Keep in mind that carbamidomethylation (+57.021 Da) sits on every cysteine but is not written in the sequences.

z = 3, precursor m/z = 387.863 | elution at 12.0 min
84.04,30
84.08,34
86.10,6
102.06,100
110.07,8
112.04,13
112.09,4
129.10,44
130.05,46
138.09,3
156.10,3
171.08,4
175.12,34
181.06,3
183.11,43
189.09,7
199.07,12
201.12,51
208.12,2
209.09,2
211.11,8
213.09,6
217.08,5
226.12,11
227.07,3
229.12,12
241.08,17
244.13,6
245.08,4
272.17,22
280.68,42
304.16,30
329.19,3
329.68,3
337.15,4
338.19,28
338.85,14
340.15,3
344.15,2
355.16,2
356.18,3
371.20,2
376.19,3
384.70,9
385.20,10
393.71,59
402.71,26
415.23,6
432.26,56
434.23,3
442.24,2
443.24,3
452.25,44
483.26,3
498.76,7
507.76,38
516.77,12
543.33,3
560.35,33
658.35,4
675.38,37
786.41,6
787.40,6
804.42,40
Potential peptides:
1. (ac)-SEVEDKKER: 99%
PTMs: acetylation on the N-terminus | Cleavages seen: 8 of 8 | Protein match: YWHAB_Q_Z (MEDL_691, A0A8S3PR18) | Position in protein: 2-10 | Protein's organism: Mytilus edulis | Observed mass: 1160.567 Da | Order not fixed by the main ion series: none
Fragment matches: imm. E-H2O (84.04) | imm. K-NH3 (84.08) | a1 (102.06) | imm. R-NH3 (112.09) | b1 (130.05) | y1 (175.12) | int(EV-CO) (201.12) | y3-NH3^2 (208.12) | int(EV-H2O) (211.11) | int(ED-CO) (217.08) | int(ED-H2O) (227.07) | int(EV) (229.12) | b2-H2O (241.08) | int(DK) (244.13) | int(ED) (245.08) | y4-NH3^2 (272.17) | y4^2 (280.68) | y2 (304.16) | y5-H2O^2 (329.19) | y5-NH3^2 (329.68) | y5^2 (338.19) | b3-H2O (340.15) | int(VED) (344.15) | y6-H2O^2 (393.71) | y6^2 (402.71) | y3-NH3 (415.23) | y3 (432.26) | y7-H2O^2 (443.24) | y7^2 (452.25) | y8-H2O^2 (507.76) | y8^2 (516.77) | y4-NH3 (543.33) | y4 (560.35) | y5-NH3 (658.35) | y5 (675.38) | y6-H2O (786.41) | y6-NH3 (787.40) | y6 (804.42)

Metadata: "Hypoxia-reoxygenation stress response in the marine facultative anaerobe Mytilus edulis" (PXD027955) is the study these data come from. Sample organism: Mytilus edulis. The study tests how isolated mitochondria of the blue mussel respond to acute hypoxia-reoxygenation stress (10 min anoxia then 15 min reoxygenation) compared with normoxic controls. Enriched mitochondrial phosphoproteins were analysed by label-free LC-MS/MS in five biological replicates per condition. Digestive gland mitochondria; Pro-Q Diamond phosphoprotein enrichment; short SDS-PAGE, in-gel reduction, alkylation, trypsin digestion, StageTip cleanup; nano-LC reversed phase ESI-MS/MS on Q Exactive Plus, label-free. Conditions of this sample: material: digestive gland mitochondria; extract: phosphoprotein enrichment; treatment: hypoxia-reoxygenation (10 min anoxia, 15 min reoxygenation). Digestion was done with trypsin.